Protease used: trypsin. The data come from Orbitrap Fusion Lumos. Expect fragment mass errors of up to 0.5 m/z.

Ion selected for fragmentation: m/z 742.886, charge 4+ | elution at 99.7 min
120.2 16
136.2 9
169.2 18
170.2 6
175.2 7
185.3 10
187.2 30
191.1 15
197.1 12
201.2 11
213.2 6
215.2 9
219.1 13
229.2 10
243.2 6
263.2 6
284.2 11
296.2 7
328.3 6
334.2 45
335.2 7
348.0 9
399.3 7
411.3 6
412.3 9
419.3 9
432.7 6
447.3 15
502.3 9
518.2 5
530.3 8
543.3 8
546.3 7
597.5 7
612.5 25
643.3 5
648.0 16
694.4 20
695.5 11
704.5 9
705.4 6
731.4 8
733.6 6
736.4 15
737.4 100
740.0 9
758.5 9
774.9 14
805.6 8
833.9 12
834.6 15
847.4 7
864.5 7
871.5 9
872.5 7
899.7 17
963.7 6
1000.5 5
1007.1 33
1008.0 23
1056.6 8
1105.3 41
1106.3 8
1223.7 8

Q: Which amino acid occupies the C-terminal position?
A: R (arginine).

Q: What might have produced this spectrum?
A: AFDLVTLPVSQMGMAIAPFDKPHPVMR (0.99)

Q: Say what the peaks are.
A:
mz,ion
175.2,y1
502.3,y4
736.4,y6
1223.7,y10
612.5,y10(2+)
648.0,y11(2+)
704.5,y12(2+)
740.0,y13(2+)
805.6,y14(2+)
833.9,y15(2+)
899.7,y16(2+)
963.7,y17(2+)
1007.1,y18(2+)
1056.6,y19(2+)
1105.3,y20(2+)
774.9,y21(3+)
219.1,b2
334.2,b3
447.3,b4
546.3,b5
201.2,b2-H2O
191.1,a2
419.3,a4
120.2,imm. F